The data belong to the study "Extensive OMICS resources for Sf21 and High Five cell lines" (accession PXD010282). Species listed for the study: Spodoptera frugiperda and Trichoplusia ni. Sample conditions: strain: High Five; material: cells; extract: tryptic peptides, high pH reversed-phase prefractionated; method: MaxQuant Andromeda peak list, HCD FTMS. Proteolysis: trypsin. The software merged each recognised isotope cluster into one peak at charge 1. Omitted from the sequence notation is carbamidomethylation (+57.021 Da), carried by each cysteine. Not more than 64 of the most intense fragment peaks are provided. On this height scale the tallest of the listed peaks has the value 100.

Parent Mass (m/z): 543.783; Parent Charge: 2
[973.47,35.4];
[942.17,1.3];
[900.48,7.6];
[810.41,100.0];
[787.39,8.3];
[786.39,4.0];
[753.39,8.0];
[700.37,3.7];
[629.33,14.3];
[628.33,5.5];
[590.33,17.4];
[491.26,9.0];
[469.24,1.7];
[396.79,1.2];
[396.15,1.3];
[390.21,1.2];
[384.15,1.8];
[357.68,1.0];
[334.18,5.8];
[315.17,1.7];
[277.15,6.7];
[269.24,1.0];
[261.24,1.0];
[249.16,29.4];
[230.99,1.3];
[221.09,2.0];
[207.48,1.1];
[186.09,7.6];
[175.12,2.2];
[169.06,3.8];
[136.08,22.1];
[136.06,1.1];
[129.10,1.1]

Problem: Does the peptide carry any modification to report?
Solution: Modifications to report: none.

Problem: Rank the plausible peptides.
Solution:
1. IYGYVTNTR 0.99

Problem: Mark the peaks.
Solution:
175.12,y1
390.21,y3
491.26,y4
590.33,y5
753.39,y6
810.41,y7
973.47,y8
277.15,b2
334.18,b3
249.16,a2
221.09,internal YG
384.15,internal YGY
136.08,imm(Y)